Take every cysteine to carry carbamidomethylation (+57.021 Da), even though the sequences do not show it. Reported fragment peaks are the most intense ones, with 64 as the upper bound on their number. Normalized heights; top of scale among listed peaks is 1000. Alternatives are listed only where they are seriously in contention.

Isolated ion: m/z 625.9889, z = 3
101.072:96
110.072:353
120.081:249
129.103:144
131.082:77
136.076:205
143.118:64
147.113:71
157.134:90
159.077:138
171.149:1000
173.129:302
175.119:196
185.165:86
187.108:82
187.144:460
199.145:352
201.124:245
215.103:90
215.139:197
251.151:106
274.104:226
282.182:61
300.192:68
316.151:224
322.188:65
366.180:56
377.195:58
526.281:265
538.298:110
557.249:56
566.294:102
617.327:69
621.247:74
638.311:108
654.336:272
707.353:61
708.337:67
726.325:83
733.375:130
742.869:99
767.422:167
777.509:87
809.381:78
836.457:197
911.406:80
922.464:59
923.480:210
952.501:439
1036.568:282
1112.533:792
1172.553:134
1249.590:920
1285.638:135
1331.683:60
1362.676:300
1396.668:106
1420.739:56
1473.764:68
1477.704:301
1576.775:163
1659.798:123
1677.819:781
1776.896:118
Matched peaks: 175.119 [y1] | 322.188 [y2] | 526.281 [y4] | 654.336 [y5] | 767.422 [y6] | 952.501 [y8] | 1112.533 [y9] | 1249.590 [y10] | 1362.676 [y11] | 1477.704 [y12] | 1576.775 [y13] | 1677.819 [y14] | 1776.896 [y15] | 199.145 [b2] | 300.192 [b3] | 1659.798 [y14-H2O] | 282.182 [b3-H2O] | 171.149 [a2] | 173.129 [internal-VT-CO] | 187.108 [internal-VD-CO] | 201.124 [internal-VT] | 215.103 [internal-VD] | 251.151 [internal-LH] | 316.151 [internal-TVD] | 366.180 [internal-DLH] | 101.072 [Q immonium] | 110.072 [H immonium] | 120.081 [F immonium]
Top hit: VVTVDLHCGQIQGFFR
Probability correct: 0.99
Other contenders: -
Mods: only the fixed ones; Calculated mass: 1874.9461 Da; Share of listed intensity explained: 65%; Organism: Trypanosoma brucei; Measured neutral mass: 1874.945 Da

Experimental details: The sample under study is from Trypanosoma brucei. The sample: material: cells; time: bloodstream form. Enzyme: trypsin. MS instrument: Q Exactive. Multiply charged fragments may be listed at their singly charged m/z, since the data were charge-deconvoluted.